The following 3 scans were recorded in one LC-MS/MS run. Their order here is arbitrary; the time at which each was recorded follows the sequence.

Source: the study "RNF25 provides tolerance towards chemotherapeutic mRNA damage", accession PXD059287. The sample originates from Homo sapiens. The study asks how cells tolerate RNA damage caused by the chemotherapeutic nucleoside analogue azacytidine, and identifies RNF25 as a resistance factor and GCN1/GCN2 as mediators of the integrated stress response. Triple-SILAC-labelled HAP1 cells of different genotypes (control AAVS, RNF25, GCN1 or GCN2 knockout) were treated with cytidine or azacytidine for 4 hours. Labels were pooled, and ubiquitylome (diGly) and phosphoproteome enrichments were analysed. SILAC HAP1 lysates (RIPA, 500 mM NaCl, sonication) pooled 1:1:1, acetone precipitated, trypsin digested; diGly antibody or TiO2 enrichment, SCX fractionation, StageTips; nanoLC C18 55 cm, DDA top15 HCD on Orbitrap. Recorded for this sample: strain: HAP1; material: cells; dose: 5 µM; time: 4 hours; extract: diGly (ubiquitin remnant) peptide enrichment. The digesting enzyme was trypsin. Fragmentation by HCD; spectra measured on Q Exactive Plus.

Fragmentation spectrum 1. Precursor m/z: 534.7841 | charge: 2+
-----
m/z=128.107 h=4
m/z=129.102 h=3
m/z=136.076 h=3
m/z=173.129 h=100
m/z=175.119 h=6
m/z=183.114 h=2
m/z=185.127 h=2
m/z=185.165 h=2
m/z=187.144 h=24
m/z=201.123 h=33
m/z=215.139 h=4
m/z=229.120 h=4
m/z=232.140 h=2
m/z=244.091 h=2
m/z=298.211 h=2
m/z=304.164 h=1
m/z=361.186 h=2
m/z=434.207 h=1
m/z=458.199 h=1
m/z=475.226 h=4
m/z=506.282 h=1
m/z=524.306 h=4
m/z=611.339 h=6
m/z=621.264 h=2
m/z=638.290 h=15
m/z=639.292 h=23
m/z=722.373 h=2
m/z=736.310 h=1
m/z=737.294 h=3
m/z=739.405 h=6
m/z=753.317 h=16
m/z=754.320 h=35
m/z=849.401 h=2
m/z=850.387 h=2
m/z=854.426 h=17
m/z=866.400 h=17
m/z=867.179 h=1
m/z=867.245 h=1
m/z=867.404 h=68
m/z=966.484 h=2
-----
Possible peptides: {"TLDQSPELR[Label:13C(6)15N(4)]": "99%"}
Marked peaks:
| m/z | ion |
|---|---|
| 185.127 | y(1)+ |
| 187.144 | a(2)+ |
| 215.139 | b(2)+ |
| 298.211 | y(2)+ |
| 524.306 | y(4)+ |
| 611.339 | y(5)+ |
| 722.373 | y(6)-NH3+ |
| 739.405 | y(6)+ |
| 754.320 | b(7)-NH3+ |
| 854.426 | y(7)+ |
| 867.404 | b(8)-NH3+ |
Eluted at 31.6 min

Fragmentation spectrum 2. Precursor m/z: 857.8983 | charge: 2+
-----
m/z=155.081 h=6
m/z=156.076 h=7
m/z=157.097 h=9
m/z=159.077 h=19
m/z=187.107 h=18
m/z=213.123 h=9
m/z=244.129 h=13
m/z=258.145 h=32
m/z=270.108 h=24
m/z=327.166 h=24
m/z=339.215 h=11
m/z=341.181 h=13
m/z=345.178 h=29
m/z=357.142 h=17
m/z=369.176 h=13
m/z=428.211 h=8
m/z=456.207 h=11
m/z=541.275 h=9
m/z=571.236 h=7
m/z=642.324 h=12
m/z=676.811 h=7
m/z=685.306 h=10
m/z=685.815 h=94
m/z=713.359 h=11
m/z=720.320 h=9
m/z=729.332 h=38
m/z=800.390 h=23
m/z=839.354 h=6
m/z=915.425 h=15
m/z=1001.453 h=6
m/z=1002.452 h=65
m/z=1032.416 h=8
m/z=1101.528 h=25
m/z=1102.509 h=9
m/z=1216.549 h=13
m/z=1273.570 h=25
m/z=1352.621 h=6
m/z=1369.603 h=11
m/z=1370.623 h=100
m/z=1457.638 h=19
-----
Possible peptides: {"TGVSPGDVSDSATSDSTK[Label:2H(4)]": "99%"}
Marked peaks:
| m/z | ion |
|---|---|
| 155.081 | PG internal |
| 157.097 | GV internal |
| 159.077 | b(2)+ |
| 187.107 | VS internal |
| 244.129 | GVS internal |
| 258.145 | b(3)+ |
| 270.108 | PGD internal |
| 327.166 | b(4)-H2O+ |
| 339.215 | y(3)+ |
| 341.181 | GVSP internal |
| 345.178 | b(4)+ |
| 357.142 | SPGD internal |
| 369.176 | PGDV internal |
| 456.207 | PGDVS internal |
| 541.275 | y(5)+ |
| 571.236 | PGDVSD internal |
| 642.324 | y(6)+ |
| 676.811 | y(14)-H2O++ |
| 685.815 | y(14)++ |
| 713.359 | b(8)+ |
| 720.320 | y(15)-H2O++ |
| 729.332 | y(15)++ |
| 800.390 | b(9)+ |
| 915.425 | y(9)+ |
| 1002.452 | b(11)+ |
| 1101.528 | y(11)+ |
| 1216.549 | y(12)+ |
| 1273.570 | y(13)+ |
| 1352.621 | y(14)-H2O+ |
| 1370.623 | y(14)+ |
| 1457.638 | y(15)+ |
Eluted at 29.4 min

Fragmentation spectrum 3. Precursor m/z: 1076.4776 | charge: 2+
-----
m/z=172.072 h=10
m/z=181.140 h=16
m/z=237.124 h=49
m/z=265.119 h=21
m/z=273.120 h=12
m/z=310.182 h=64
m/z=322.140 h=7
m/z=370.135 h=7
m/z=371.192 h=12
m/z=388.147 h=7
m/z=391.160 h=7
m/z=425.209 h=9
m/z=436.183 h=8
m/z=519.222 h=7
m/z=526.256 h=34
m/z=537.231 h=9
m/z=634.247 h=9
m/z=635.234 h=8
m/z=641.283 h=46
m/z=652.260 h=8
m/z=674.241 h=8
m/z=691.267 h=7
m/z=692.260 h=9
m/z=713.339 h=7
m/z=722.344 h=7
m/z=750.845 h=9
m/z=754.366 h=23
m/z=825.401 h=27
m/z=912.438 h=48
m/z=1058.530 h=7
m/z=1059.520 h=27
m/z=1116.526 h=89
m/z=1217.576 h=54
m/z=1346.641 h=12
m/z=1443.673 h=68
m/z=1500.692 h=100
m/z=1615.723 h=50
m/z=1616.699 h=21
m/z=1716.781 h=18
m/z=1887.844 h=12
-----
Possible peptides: {"TYGNTDGPETGFSAIDTDER[Label:13C(6)]": "99%"}
Marked peaks:
| m/z | ion |
|---|---|
| 172.072 | GN internal |
| 181.140 | y(1)+ |
| 237.124 | a(2)+ |
| 265.119 | b(2)+ |
| 273.120 | GNT internal |
| 310.182 | y(2)+ |
| 322.140 | b(3)+ |
| 388.147 | GNTD internal |
| 425.209 | y(3)+ |
| 436.183 | b(4)+ |
| 519.222 | b(5)-H2O+ |
| 526.256 | y(4)+ |
| 537.231 | b(5)+ |
| 634.247 | b(6)-H2O+ |
| 635.234 | b(6)-NH3+ |
| 641.283 | y(5)+ |
| 652.260 | b(6)+ |
| 691.267 | b(7)-H2O+ |
| 692.260 | b(7)-NH3+ |
| 713.339 | y(13)-H2O++ |
| 722.344 | y(13)++ |
| 750.845 | y(14)++ |
| 754.366 | y(6)+ |
| 825.401 | y(7)+ |
| 912.438 | y(8)+ |
| 1116.526 | y(10)+ |
| 1217.576 | y(11)+ |
| 1443.673 | y(13)+ |
| 1500.692 | y(14)+ |
| 1615.723 | y(15)+ |
| 1716.781 | y(16)+ |
| 1887.844 | y(18)+ |
Eluted at 49.0 min